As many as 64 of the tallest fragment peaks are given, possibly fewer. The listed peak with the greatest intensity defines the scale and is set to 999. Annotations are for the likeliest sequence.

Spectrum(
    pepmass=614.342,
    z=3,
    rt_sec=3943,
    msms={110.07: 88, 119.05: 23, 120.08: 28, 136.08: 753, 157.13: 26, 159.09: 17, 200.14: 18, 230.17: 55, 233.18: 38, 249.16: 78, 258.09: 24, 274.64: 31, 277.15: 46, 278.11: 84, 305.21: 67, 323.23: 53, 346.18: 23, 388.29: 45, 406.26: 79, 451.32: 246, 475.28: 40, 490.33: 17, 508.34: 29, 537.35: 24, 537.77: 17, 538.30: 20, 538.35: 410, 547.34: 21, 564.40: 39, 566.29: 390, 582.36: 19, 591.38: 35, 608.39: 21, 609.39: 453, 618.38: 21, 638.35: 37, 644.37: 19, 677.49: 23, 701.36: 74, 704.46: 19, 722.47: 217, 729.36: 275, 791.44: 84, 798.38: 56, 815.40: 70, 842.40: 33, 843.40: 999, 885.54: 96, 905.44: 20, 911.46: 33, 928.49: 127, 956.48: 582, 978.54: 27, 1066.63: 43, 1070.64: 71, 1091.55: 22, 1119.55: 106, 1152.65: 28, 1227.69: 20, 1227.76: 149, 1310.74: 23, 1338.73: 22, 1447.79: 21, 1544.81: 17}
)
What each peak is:
y1: 451.32
y2: 538.35
y3: 609.39
y4: 722.47
y5: 885.54
b1: 406.26
b2: 566.29
b3: 729.36
b4: 843.40
b5: 956.48
b6: 1119.55
y3-H2O: 591.38
y4-H2O: 704.46
a2: 538.30
a3: 701.36
a4: 815.40
a5: 928.49
a6: 1091.55
int(IY-CO): 249.16
int(IY): 277.15
int(YN): 278.11
Imm-Y: 136.08
whole tag: 305.21
Plausible peptides:
- (+304.21)-TC(+57.02)YNIYLASK(+304.21) - confident
Mods: a TMTpro tag on the N-terminus, carbamidomethylation on C2 and a TMTpro tag on K10
Calculated mass: 1840.0050 Da
Matched intensity: 78%
Cleavages seen: 9 of 9
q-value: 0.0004
Residues the ladder does not order: none

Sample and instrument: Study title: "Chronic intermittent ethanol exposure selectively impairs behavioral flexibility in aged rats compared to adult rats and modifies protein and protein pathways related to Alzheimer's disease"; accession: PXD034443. The sample analysed here came from Rattus norvegicus. Proteins were cut into peptides with trypsin. The mass spectrometer was Q Exactive HF.